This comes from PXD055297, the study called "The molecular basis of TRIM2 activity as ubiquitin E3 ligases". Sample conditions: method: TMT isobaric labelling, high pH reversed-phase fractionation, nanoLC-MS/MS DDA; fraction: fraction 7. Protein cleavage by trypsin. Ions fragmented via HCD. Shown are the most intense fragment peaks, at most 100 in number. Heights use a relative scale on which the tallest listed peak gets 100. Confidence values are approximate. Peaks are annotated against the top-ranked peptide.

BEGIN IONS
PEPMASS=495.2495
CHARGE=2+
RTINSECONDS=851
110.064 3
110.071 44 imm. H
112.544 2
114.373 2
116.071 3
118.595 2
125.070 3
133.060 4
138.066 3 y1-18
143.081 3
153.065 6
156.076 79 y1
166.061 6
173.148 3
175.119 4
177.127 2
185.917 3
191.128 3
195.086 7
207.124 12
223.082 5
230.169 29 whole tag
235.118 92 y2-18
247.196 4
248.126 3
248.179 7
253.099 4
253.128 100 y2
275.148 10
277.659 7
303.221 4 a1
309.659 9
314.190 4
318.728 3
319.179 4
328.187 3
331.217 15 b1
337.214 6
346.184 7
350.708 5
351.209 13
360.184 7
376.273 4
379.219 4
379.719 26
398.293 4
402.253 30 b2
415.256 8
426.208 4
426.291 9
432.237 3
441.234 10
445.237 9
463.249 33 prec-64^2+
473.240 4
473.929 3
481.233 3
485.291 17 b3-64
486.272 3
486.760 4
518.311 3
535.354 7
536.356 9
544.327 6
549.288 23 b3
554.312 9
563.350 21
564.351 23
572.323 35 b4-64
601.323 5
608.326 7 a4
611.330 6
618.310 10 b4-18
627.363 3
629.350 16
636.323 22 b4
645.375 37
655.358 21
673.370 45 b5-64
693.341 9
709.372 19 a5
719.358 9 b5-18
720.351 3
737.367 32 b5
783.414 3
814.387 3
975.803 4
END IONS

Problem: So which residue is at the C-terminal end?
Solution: Histidine, symbol H.

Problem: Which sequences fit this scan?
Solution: [+229.1629]-TAM[+15.9949]STPH
Posterior probability: 99%

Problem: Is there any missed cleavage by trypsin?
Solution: No.